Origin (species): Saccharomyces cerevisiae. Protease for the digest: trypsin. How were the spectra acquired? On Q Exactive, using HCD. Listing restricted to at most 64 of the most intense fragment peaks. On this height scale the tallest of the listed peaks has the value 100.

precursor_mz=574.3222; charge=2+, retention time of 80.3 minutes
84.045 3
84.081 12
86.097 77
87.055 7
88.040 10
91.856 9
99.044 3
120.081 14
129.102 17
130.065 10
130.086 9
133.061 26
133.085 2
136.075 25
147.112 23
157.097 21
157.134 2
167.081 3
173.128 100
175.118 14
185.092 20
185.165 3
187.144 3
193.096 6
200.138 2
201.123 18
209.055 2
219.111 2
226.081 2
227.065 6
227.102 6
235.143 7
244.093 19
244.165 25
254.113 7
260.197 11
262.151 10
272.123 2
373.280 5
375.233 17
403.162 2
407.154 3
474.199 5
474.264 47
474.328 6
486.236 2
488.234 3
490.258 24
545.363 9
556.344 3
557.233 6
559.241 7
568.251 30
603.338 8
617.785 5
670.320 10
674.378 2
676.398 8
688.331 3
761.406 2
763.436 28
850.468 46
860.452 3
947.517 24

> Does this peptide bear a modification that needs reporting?
No, there is none to report.

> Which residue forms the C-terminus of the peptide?
The residue is lysine (K).

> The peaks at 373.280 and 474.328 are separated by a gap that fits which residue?
The observed gap, 101.048, agrees with the residue mass of threonine (T), 101.048.

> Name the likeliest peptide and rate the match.
SLPSSMATLLK
Confidence: near certain, 99%

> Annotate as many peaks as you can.
147.112 is y1 +K, 260.197 is y2 +L, 373.280 is y3 +L, 474.328 is y4 +T, 545.363 is y5 +A, 763.436 is y7 +SM, 850.468 is y8 +S, 947.517 is y9 +P, 474.264 is y9++, 201.123 is b2 +SL, 129.102 is y1-H2O, 130.086 is y1-NH3, 173.128 is a2, 157.097 is int(PS-CO), 167.081 is int(PS-H2O), 185.092 is int(PS), 254.113 is int(PSS-H2O), 272.123 is int(PSS), 403.162 is int(PSSM), 474.199 is int(PSSMA), 84.081 is immonium K-NH3, 86.097 is immonium L/I

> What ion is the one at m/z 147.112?
The annotation at m/z 147.112 is y1, which stands for the last residue (K), charge 1+.

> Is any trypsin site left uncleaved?
No.

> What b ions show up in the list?
b2.